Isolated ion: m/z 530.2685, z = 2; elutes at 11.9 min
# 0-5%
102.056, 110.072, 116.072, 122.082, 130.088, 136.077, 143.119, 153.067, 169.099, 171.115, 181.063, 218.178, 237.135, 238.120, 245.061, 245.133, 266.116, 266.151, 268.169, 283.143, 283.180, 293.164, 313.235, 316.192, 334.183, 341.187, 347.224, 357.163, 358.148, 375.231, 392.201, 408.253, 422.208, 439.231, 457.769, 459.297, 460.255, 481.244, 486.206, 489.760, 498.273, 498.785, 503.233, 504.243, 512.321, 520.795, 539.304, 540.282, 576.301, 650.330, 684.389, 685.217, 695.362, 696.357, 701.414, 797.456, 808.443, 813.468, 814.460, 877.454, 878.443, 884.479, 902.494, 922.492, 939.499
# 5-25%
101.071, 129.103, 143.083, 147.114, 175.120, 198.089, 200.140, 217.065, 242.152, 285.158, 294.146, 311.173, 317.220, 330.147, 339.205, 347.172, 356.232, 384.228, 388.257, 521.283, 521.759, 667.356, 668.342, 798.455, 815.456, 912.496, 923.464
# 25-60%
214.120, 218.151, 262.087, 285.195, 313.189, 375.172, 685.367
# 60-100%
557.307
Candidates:
1) M[+15.9949]NIQPLGDR: very strong
Calculated monoisotopic mass: 1058.5179 Da | Backbone bonds with an ion: 7 of 8 | Protein: Co-chaperonin GroES (groES, A0A8S0XB40) | Organism: Acididesulfobacillus acetoxydans | Neutral mass: 1058.522 Da | Order not fixed by the main ion series: G7-D8
Annotated peaks:
* 101.071 = immonium Q
* 143.119 = LG-CO internal
* 171.115 = LG internal
* 175.120 = y_1
* 198.089 = b_2-CH4SO
* 242.152 = IQ internal
* 245.061 = b_2-NH3
* 262.087 = b_2
* 268.169 = PLG internal
* 311.173 = b_3-CH4SO
* 334.183 = y_6-H2O²⁺
* 339.205 = IQP internal
* 347.172 = y_3
* 357.163 = b_3-H2O
* 358.148 = b_3-NH3
* 375.172 = b_3
* 439.231 = b_4-CH4SO
* 460.255 = y_4
* 486.206 = b_4-NH3
* 498.273 = p-CH4SO²⁺
* 503.233 = b_4
* 521.759 = p-NH3²⁺
* 540.282 = y_5-NH3
* 557.307 = y_5
* 667.356 = y_6-H2O
* 668.342 = y_6-NH3
* 685.367 = y_6
* 695.362 = b_6-H2O
* 798.455 = y_7
* 912.496 = y_8

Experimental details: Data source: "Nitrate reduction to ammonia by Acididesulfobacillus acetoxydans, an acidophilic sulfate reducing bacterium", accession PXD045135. The specimen is from Acididesulfobacillus acetoxydans. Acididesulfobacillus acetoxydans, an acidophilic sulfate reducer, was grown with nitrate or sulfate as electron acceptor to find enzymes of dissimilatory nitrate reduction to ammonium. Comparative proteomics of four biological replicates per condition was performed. Experimental condition: strain: DSM 29876; material: cells; medium: anoxic basal medium with glycerol and yeast extract; time: mid-exponential phase; treatment: nitrate as electron acceptor (20 mM nitrate). The sample was digested using trypsin. Spectra were acquired by HCD fragmentation; the instrument was Orbitrap Exploris 480.